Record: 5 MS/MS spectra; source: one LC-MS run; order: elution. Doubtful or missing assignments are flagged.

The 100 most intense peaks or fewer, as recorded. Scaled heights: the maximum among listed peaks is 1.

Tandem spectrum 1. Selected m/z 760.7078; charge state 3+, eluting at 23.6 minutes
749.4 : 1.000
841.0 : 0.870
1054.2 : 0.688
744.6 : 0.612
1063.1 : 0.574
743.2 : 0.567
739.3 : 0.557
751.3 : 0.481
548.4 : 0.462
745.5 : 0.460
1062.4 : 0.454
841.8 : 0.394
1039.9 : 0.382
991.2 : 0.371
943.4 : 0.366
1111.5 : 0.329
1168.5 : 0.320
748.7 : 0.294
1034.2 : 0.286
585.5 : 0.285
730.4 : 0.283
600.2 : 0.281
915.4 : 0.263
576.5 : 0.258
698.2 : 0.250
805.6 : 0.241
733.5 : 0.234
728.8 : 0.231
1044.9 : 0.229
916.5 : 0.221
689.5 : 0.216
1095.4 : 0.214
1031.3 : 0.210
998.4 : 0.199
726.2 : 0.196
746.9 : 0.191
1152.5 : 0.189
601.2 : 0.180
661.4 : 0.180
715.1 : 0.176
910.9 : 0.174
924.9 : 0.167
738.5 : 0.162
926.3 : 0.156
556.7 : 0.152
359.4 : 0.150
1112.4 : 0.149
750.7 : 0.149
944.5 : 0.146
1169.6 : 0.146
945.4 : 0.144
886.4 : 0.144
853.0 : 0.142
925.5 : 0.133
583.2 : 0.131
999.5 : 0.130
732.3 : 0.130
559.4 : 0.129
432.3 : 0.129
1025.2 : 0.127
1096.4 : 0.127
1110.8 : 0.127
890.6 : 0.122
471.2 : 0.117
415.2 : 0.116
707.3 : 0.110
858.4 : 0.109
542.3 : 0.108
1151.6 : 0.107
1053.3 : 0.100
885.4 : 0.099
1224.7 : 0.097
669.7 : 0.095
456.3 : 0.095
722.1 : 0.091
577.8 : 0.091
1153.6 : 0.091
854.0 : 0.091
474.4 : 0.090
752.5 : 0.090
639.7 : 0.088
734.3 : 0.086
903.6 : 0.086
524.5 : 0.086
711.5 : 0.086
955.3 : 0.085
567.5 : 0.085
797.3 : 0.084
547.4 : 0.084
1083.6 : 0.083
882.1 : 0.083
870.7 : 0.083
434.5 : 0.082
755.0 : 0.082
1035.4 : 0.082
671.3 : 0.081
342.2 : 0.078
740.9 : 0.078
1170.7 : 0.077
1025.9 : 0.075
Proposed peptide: RGSP(+15.99)GEAGSAGPAGPP(+15.99)GLRGSP(+15.99)GSR
Assignment confidence: likely
Interpreted peaks:
432.3	y4
471.2	b5
556.7	b13++ or y11++
583.2	b6-NH3
585.5	y12++
600.2	b6
671.3	b7
732.3	y7
733.5	y16++
797.3	b9-H2O
805.6	y18++
841.0	y19++
853.0	b19++
885.4	y9-NH3
886.4	b10
924.9	b21++ or y21-H2O++
926.3	b11-NH3
943.4	b11
944.5	b11 isotope
1034.2	y23++
1062.4	y24++
1111.5	b13
1112.4	b13 isotope
1168.5	b14

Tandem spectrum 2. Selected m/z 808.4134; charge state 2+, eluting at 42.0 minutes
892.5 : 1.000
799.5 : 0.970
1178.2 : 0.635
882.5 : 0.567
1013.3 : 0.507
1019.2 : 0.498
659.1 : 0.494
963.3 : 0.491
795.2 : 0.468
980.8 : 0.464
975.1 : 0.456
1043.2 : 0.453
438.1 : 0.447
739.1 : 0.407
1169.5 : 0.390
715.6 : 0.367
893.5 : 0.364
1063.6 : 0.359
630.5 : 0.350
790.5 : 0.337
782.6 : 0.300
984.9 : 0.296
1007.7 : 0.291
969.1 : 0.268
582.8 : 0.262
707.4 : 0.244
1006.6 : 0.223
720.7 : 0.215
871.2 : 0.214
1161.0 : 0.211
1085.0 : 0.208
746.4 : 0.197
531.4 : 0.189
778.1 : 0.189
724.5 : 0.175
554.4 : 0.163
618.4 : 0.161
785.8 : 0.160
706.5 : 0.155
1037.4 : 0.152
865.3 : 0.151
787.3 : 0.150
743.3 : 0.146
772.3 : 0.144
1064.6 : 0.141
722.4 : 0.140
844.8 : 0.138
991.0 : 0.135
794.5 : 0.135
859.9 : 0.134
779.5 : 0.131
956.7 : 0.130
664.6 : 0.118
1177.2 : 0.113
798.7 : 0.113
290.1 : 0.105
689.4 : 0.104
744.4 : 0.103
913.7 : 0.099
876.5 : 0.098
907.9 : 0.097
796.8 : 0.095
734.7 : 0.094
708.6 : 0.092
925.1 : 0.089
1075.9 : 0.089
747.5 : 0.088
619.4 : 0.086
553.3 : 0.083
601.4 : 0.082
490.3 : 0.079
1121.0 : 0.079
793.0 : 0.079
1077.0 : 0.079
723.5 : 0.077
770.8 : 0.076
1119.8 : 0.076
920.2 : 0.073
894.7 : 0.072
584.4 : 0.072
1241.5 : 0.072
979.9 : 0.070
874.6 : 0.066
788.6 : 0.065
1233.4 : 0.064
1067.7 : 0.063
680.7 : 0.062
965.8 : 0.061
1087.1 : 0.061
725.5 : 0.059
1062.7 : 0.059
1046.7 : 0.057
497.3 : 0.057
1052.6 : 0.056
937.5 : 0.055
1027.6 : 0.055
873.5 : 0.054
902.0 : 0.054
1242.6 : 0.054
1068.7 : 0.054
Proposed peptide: unassigned

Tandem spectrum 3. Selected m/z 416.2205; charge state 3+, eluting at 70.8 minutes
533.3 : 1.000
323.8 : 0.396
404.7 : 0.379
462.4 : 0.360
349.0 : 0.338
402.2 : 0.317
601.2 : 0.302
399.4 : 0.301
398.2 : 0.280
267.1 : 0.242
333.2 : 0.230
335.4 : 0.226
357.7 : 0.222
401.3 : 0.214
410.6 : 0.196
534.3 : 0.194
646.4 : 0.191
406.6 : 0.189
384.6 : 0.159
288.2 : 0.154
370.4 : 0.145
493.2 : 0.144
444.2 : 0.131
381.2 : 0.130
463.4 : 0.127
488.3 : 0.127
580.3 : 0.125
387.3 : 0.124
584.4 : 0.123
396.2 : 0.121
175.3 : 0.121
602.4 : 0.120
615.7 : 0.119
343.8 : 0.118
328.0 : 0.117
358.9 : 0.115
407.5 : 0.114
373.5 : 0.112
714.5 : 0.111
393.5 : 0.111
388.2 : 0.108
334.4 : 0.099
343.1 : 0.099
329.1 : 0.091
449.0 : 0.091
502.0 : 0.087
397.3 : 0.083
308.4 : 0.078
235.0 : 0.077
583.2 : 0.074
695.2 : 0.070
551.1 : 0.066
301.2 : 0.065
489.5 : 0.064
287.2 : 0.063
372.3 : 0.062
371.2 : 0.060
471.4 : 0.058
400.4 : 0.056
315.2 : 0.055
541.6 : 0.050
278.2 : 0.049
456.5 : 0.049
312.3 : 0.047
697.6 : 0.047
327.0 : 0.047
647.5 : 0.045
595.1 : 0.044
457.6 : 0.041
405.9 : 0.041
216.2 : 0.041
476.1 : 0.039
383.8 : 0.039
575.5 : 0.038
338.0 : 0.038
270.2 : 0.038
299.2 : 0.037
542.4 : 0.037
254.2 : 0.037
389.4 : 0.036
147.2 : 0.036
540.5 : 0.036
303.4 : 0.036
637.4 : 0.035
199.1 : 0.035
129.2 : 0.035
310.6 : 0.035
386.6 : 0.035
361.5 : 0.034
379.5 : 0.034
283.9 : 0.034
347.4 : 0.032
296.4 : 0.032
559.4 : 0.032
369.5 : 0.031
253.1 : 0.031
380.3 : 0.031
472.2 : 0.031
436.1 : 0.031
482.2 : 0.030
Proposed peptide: GGNKMIIE(+57.02)EAK
Assignment confidence: toss-up
Other possibilities: GGNKMIIEE(+57.02)AK (long shot)
Localization is not certain.
Interpreted peaks (top candidate):
147.2	y1
323.8	y5++
357.7	b7++
410.6	precursor-H2O+++
488.3	b5
533.3	y4
534.3	y4 isotope
601.2	b6
602.4	b6 isotope
646.4	y5
647.5	y5 isotope
714.5	b7

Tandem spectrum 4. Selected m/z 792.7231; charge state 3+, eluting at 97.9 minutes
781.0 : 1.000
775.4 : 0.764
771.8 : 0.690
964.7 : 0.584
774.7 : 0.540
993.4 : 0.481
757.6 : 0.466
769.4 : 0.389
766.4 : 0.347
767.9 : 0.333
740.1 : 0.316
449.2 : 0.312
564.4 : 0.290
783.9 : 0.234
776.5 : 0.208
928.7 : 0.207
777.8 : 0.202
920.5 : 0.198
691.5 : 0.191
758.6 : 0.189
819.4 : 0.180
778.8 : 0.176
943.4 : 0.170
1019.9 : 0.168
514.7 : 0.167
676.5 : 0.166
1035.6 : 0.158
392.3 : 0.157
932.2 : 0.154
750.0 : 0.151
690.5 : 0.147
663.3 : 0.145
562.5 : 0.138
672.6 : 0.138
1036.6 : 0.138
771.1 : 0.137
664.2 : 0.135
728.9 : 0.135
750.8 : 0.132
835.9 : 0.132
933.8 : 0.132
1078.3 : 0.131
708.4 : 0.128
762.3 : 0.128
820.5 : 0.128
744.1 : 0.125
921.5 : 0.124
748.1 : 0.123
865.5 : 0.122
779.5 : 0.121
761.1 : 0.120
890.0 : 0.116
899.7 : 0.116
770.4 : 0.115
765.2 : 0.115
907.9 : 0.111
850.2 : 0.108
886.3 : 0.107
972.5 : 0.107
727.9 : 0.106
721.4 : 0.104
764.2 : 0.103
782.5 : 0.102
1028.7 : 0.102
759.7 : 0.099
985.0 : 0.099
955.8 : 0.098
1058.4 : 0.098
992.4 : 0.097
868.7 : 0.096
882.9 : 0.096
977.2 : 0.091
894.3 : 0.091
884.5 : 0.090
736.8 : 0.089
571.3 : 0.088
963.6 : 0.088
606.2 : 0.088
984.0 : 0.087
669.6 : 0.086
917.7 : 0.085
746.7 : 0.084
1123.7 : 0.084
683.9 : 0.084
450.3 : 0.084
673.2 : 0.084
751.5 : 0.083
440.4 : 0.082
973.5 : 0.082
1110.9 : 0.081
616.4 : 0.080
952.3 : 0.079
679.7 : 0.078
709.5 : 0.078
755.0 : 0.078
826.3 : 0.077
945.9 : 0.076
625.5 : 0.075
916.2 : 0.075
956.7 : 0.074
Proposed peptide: no peptide assigned

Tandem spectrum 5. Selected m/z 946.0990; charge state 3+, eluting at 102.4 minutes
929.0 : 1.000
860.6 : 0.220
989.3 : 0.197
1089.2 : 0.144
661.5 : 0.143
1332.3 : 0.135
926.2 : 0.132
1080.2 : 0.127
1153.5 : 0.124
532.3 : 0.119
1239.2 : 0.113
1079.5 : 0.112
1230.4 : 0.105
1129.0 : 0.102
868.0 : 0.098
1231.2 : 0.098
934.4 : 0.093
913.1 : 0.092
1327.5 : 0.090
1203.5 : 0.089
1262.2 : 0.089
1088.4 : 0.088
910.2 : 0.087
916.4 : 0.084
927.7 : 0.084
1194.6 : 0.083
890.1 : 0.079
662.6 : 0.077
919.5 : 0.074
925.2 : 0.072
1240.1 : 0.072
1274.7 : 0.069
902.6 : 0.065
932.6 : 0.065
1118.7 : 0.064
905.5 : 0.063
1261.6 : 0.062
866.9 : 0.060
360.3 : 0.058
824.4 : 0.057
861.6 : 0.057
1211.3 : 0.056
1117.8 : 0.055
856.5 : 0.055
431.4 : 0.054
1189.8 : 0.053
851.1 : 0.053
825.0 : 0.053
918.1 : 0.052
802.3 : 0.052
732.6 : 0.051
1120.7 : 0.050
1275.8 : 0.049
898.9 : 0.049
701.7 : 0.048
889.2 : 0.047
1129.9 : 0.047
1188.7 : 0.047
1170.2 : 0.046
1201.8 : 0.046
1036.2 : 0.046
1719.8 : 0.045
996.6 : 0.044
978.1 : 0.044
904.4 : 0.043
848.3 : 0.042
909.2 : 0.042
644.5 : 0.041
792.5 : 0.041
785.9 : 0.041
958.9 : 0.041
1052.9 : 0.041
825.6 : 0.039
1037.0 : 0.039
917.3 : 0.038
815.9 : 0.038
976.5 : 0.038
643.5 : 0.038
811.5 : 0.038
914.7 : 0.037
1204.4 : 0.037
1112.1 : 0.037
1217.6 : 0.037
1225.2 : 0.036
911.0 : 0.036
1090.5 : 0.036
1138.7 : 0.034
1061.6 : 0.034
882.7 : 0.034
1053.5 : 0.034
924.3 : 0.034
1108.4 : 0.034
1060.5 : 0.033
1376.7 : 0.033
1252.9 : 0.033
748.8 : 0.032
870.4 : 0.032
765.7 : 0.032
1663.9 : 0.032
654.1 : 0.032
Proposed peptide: AIMTYVSC(+57.02)FYH(+57.02)AFAGAEQAETAANR
Assignment confidence: likely
Interpreted peaks:
360.3	y3
532.3	y5
661.5	y6 or b6-H2O
825.0	b13++
860.6	y8 or b14++
989.3	y9 or b17++
1036.2	y18++
1060.5	y10
1079.5	y19++ or b19-H2O++
1088.4	b19++
1129.0	y20++
1153.5	b20++
1188.7	y12
1194.6	b21-H2O++
1203.5	b21++
1239.2	b22++
1274.7	b23++
1719.8	b14

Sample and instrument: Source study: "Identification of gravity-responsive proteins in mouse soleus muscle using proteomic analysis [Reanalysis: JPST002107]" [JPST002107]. The material is from Mus musculus. Proteomic study of mouse soleus muscle under altered gravity (spaceflight, hypergravity and hindlimb unloading) to find gravity-responsive proteins linked to muscle and bone loss. Muscles from male C57BL/6J mice were analysed against matched controls, and soluble and insoluble protein fractions appear to have been measured separately. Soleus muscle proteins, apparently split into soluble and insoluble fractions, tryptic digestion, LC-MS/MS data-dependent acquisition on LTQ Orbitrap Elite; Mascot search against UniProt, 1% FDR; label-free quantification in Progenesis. Conditions of this sample: strain: C57BL/6J; material: soleus muscle; treatment: hypergravity. Enzyme used for proteolysis: trypsin. The instrument used was LTQ Orbitrap Elite. Low-resolution MS/MS; allow 0.5 m/z on fragment masses.